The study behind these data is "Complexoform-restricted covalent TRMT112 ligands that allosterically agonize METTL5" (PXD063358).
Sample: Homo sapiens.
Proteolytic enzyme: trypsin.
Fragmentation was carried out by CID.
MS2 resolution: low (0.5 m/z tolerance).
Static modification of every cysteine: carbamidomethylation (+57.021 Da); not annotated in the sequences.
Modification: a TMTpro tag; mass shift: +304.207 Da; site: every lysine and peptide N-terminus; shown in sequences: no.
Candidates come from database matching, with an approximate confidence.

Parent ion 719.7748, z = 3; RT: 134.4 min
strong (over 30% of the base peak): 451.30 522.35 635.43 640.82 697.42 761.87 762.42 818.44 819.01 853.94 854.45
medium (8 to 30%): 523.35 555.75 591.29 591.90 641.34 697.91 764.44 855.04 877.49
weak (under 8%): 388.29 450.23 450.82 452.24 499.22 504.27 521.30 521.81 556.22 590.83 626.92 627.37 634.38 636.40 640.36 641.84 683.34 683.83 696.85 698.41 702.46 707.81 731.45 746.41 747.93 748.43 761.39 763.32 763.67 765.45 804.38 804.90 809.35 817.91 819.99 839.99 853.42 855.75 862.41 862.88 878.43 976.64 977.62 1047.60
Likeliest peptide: AEILHEIAVLELAK 0.99
Modified residues: only the fixed ones
Formula: C87[13C]14H171N19[15N]4O27
Share of listed intensity explained: 67%
Bonds covered: 8 of 13
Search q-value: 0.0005
From protein: Serine/threonine-protein kinase 17B (STK17B, O94768)
Protein positions: 75-88
Taxon: Homo sapiens
Peak labels: 451.30 y1 | 452.24 y1 iso1 | 499.22 b6^2 | 522.35 y2 | 523.35 y2 iso1 | 555.75 b7^2 | 591.29 b8^2 | 635.43 y3 | 640.82 b9^2 | 697.42 b10^2 | 761.87 b11^2 | 764.44 y4 | 765.45 y4 iso1 | 818.44 b12^2 | 853.94 b13^2 | 877.49 y5 | 878.43 y5 iso1 | 976.64 y6 | 977.62 y6 iso1 | 1047.60 y7